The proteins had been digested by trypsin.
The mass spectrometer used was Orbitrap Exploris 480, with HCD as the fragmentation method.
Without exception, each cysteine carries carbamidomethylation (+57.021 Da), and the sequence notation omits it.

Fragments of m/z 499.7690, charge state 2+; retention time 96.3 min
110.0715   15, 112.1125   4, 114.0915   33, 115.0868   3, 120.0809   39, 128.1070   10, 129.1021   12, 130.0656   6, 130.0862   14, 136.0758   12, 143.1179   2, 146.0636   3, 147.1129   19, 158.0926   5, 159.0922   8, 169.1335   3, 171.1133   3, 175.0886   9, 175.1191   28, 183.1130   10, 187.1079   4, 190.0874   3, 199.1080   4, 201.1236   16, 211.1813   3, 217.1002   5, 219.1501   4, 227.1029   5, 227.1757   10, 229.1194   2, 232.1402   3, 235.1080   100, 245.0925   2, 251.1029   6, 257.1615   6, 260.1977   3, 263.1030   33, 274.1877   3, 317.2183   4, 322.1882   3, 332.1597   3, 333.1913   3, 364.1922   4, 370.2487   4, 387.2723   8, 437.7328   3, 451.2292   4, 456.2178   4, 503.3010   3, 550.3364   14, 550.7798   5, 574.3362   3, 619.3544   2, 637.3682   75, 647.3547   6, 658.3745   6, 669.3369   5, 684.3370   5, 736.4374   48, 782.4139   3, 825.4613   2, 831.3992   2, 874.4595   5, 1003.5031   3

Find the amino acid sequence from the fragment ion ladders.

The precursor, m/z 499.7690 with charge state 2+, has neutral mass 997.523 Da.

y ions in order from the C-terminus, measured from water plus a proton (19.018):
y1 175.1191: +156.1013 = R
y2 274.1877: +99.0686 = V
y3 387.2723: +113.0846 = L/I
y4 550.3364: +163.0641 = Y
y5 637.3682: +87.0318 = S
y6 736.4374: +99.0692 = V
End of the y ladder to MH+: 262.09 = a gap, perhaps D + F, or M + M

So far the sequence reads <262.09>VSYLVR, with masses in place of the unread parts. I and L are not distinguished.

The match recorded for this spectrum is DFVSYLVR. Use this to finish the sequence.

The gap of 262.09 is DF, calculated 262.095.
Whole peptide: calculated 997.523 Da, measured 997.523.

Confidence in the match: 0.99
Ions assigned:
235.1080,a2
637.3682,y5
736.4374,y6
120.0809,Imm-F
263.1030,b2
175.1191,y1
550.3364,y4
136.0758,Imm-Y
387.2723,y3
257.1615,y2-NH3
251.1029,internal-SY
158.0926,y1-NH3
187.1079,internal-VS
370.2487,y3-NH3
274.1877,y2
619.3544,y5-H2O
245.0925,b2-H2O